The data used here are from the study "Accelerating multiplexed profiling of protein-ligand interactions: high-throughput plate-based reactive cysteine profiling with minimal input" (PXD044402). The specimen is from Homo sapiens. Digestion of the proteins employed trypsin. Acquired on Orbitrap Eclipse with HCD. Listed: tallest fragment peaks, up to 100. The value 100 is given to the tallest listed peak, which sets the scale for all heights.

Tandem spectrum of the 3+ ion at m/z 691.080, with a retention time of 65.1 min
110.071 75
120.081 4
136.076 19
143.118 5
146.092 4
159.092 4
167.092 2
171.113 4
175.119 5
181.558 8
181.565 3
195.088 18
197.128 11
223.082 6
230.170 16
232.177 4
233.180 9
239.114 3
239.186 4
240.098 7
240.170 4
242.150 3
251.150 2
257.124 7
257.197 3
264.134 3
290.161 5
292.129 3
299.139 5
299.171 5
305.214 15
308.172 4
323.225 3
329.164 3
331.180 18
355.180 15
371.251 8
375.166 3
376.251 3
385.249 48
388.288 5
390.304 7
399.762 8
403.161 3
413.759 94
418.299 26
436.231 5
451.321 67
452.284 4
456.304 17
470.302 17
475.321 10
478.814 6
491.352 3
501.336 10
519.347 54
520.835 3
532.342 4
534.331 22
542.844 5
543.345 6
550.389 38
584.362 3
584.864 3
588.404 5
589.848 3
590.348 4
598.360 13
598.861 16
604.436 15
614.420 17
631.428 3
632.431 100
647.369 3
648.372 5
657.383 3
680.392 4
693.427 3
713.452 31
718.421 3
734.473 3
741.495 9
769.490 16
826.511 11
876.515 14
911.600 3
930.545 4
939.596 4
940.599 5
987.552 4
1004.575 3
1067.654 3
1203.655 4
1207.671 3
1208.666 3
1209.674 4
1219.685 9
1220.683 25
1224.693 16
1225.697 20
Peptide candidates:
1) (+304.21)-LTLHGLQQYYVK(+304.21)	very high
PTMs: a TMTpro tag on the N-terminus and a TMTpro tag on K12
Molecular formula: C85[13C]14H157N19[15N]4O24
Theoretical neutral mass: 2070.2123 Da
Bond coverage: 11 of 11
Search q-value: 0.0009
Order taken from the database: none
Marked peaks:
110.071	imm. H
136.076	imm. Y
143.118	GL-CO internal
167.092	HG-CO internal
171.113	GL internal
195.088	HG internal
242.150	LQ internal
251.150	LH internal
257.124	QQ internal
264.134	QY-CO internal
292.129	QY internal
299.171	GLQ internal
305.214	tag ion
308.172	LHG internal
385.249	b4(2+)
390.304	a1
413.759	b5(2+)
418.299	b1
436.231	HGLQ internal
451.321	y1
470.302	b6(2+)
491.352	a2
501.336	b2-H2O
519.347	b2
534.331	b7(2+)
550.389	y2
589.848	b8-NH3(2+)
590.348	b8-NH3(2+) iso1
598.360	b8(2+)
598.861	b8(2+) iso1
604.436	a3
614.420	b3-H2O
632.431	b3
713.452	y3
741.495	a4
769.490	b4
826.511	b5
876.515	y4
911.600	a6
939.596	b6
987.552	y5-NH3
1004.575	y5
1067.654	b7